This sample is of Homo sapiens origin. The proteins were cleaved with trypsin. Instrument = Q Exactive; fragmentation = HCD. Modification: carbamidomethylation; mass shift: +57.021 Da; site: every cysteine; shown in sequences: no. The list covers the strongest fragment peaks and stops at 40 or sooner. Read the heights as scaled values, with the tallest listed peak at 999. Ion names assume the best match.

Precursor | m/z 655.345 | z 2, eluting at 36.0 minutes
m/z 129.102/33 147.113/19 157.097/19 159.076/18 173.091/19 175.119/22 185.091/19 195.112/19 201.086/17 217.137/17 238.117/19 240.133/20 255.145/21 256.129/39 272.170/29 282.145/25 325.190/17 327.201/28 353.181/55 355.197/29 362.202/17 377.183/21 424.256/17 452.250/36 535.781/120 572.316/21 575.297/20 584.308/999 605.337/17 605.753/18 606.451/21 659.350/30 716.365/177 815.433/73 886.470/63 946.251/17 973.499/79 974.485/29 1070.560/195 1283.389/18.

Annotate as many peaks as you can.
129.102 internal-VG-CO, 157.097 internal-VG, 159.076 internal-SA, 175.119 y1+, 185.091 internal-PS, 195.112 internal-PP, 238.117 internal-PSA-H2O, 240.133 b3+, 255.145 y2-NH3+, 256.129 internal-PSA, 272.170 y2+, 282.145 internal-PPS, 353.181 internal-APPS, 355.197 internal-PSAV, 452.250 internal-PPSAV, 535.781 y12++, 572.316 y6+, 575.297 y13-H2O++, 584.308 y13++, 659.350 y7+, 716.365 y8+, 815.433 y9+, 886.470 y10+, 973.499 y11+, 1070.560 y12+

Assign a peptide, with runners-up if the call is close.
1. AAPPSAVGSSAAAPR (confidence 99%)

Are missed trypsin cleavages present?
The peptide contains none.

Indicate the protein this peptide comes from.
Coiled-coil-helix-coiled-coil-helix domain-containing protein 2 (CHCHD2, Q9Y6H1), residues 37 to 51 (shared; other genes: 1).